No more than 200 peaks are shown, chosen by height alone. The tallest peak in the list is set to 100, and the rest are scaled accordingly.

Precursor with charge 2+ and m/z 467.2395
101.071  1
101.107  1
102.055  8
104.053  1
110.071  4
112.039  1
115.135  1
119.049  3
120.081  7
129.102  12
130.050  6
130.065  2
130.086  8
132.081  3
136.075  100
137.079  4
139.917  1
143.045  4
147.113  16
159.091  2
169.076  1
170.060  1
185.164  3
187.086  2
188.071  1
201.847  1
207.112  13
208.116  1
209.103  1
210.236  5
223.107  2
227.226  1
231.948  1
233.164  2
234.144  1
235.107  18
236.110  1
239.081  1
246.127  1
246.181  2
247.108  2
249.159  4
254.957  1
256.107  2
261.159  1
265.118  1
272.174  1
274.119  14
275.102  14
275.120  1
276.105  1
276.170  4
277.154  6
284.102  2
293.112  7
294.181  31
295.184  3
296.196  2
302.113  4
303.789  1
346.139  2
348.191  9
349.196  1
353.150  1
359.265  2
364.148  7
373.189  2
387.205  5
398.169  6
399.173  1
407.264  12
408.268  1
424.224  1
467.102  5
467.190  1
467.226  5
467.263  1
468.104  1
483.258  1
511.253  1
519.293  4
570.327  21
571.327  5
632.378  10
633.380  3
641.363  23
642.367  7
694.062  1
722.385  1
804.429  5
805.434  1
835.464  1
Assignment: (ac)-SYAYLFK 99%
Modified residues: acetylation on the N-terminus; Mass error: +0.1 ppm; Order taken from the database: none
What each peak is: 147.113 is y1 +K | 294.181 is y2 +F | 407.264 is y3 +L | 570.327 is y4 +Y | 641.363 is y5 +A | 804.429 is y6 +Y | 130.050 is b1 +(ac)-S | 293.112 is b2 +Y | 364.148 is b3 +A | 129.102 is y1-H2O | 130.086 is y1-NH3 | 276.170 is y2-H2O | 277.154 is y2-NH3 | 275.102 is b2-H2O | 346.139 is b3-H2O | 102.055 is a1 | 265.118 is a2 | 207.112 is internal YA-CO | 233.164 is internal LF-CO | 235.107 is internal YA | 261.159 is internal LF | 348.191 is internal AYL | 398.169 is internal YAY | 424.224 is internal YLF | 511.253 is internal YAYL | 101.107 is imm(K) | 120.081 is imm(F) | 136.075 is imm(Y) | 137.079 is imm(Y) isotope | 208.116 is internal YA-CO isotope | 236.110 is internal YA isotope | 276.105 is b2-H2O isotope | 295.184 is y2 isotope | 349.196 is internal AYL isotope | 399.173 is internal YAY isotope | 408.268 is y3 isotope | 571.327 is y4 isotope | 642.367 is y5 isotope | 805.434 is y6 isotope

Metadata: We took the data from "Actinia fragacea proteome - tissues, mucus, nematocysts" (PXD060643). The sample was prepared from Actinia fragacea. Recorded for this sample: material: nematocysts; extract: SDT buffer protein extract, trypsin digest. Peptides were generated by digestion with trypsin. The mass spectrometer used for acquisition was Q Exactive HF.